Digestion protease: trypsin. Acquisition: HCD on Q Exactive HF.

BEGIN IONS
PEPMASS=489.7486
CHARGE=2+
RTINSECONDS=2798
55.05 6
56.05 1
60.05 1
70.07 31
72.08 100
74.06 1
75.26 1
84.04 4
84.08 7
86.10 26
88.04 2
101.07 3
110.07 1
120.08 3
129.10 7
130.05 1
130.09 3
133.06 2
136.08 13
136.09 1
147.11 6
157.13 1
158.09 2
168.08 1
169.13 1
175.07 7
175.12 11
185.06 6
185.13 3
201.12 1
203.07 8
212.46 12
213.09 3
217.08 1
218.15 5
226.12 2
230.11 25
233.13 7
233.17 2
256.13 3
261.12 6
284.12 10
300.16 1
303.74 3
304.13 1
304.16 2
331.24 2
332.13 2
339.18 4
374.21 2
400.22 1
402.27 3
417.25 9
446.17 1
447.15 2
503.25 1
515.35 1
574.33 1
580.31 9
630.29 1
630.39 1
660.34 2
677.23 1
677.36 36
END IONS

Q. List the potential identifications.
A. DSVPYLER (very high)

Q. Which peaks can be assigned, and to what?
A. immonium S (60.05), immonium P (70.07), immonium V (72.08), immonium E-H2O (84.04), immonium L/I (86.10), a1 (88.04), immonium Y (136.08), y1-NH3 (158.09), a2 (175.07), y1 (175.12), b2-H2O (185.06), b2 (203.07), int. PY-CO (233.13), int. PY (261.12), b3-H2O (284.12), y2 (304.16), y5++ (339.18), int. PYL (374.21), y3-NH3 (400.22), y3 (417.25), int. PYLE (503.25), y4 (580.31), y5-NH3 (660.34), y5 (677.36)

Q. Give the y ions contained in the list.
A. y1, y2, y3, y4 and y5.

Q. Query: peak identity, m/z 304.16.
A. The annotation at m/z 304.16 is y2, which stands for the last 2 residues (ER), charge 1+.

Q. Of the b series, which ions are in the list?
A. b2.